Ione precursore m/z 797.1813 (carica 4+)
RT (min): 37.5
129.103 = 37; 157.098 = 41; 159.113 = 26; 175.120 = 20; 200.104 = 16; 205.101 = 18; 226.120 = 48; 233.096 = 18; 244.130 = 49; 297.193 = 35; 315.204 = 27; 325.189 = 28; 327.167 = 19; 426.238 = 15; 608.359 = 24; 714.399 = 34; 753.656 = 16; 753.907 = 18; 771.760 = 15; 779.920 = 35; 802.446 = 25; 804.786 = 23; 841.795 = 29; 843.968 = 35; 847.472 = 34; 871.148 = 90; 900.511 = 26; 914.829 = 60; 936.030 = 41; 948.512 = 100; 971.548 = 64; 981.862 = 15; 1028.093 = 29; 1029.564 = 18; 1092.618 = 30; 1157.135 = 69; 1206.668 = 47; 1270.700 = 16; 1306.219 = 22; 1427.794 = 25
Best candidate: VGSVTMAQVEEIAALKMPDLTAKDLEAAKR
ID confidence: 99%
Other possibilities: -
Modified residues: none; Chemical formula: C137H237N37O45S2; Theoretical neutral mass: 3184.6836 Da; Mass error: +3.9 ppm; Intensity explained: 85%; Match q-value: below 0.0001; Precursor neutral mass: 3184.696 Da
Fragment ions:
129.10  a2
157.10  b2
175.12  y1
200.10  internal AQ
205.10  internal TM-CO
226.12  b3-H2O
233.10  internal TM
244.13  b3
325.19  b4-H2O
426.24  b5-H2O
608.36  y11^2+
714.40  y13^2+
771.76  y21^3+
779.92  y14^2+
802.45  y7
804.79  y22^3+
843.97  y15^2+
847.47  y23^3+
871.15  y24^3+
900.51  y16^2+
914.83  y25^3+
936.03  y17^2+
948.51  y26^3+
971.55  y18^2+
1028.09  y19^2+
1092.62  y20^2+
1157.14  y21^2+
1206.67  y22^2+
1270.70  y23^2+
1306.22  y24^2+
1427.79  y13

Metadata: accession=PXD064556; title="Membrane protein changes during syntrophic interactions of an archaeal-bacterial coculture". Organisms in this study: Nitratidesulfovibrio vulgaris str. Hildenborough and Methanococcus maripaludis S2. Sample conditions: material: whole cells; medium: CCMA medium, anaerobic, 37 °C; time: stationary phase. Peptides were generated by digestion with trypsin. Measured on Orbitrap Exploris 480 (HCD).